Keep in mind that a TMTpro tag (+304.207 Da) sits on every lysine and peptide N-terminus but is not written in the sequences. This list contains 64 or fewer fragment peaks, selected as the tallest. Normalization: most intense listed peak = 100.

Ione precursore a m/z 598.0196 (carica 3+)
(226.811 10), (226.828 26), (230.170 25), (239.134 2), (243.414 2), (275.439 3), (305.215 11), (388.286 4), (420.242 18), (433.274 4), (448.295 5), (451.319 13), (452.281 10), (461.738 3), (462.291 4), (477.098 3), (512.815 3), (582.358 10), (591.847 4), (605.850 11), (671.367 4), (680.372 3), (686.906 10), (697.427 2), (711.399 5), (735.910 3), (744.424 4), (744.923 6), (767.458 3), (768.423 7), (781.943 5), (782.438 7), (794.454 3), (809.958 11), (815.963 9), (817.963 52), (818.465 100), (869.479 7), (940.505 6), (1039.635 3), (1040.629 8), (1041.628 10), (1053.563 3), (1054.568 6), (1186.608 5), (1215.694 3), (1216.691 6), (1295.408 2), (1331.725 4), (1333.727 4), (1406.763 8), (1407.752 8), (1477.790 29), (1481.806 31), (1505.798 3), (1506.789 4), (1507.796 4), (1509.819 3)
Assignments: 305.215 [cleaved tag], 420.242 [b(1)], 451.319 [y(1)], 462.291 [b(3)(2+)], 512.815 [b(4)(2+)], 582.358 [y(2)], 605.850 [b(6)(2+)], 671.367 [b(7)(2+)], 686.906 [y(7)(2+)], 711.399 [y(3)], 768.423 [y(4)], 940.505 [y(6)]
Proposed sequence: DKATGEMK
Confidence in the match: 99%
Modified residues: only the fixed ones
Calculated mass: 1791.0382 Da
Precursor error: -0.7 ppm
Precursor neutral mass: 1791.037 Da

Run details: The digesting enzyme was trypsin. The mass spectrometer used for acquisition was Orbitrap Fusion Lumos.